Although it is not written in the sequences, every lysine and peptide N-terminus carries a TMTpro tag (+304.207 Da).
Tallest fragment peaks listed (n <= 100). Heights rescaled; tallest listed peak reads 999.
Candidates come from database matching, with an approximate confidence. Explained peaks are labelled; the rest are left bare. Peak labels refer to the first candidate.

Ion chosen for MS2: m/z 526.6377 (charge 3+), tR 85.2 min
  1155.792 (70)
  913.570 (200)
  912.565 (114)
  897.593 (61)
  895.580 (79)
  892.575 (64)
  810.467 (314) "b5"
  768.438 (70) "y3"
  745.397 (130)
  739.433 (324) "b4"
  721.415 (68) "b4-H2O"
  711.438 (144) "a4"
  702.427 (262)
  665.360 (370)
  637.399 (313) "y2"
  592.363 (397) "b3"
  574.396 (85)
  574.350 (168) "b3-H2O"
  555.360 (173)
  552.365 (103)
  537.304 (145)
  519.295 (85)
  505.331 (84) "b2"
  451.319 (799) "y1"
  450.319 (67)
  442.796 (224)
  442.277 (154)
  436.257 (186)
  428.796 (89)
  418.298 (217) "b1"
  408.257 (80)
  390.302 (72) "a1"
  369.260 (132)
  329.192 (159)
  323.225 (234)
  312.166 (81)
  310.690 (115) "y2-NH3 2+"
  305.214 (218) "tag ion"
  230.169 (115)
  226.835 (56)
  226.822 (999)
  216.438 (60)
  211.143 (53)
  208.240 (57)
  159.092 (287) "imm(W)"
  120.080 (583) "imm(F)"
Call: LSSFAMWK [0.65]; alternatively ISSFAMWK [0.35]
Observed mass: 1576.891 Da

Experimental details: Organism: Bdellovibrio bacteriovorus HD100. The sample: strain: HD100 and K-12 MG1655; material: cell pellet; genotype: wild type; medium: Ca/HEPES buffer. Peptides were generated by digestion with trypsin. The spectra were recorded on Orbitrap Fusion Lumos.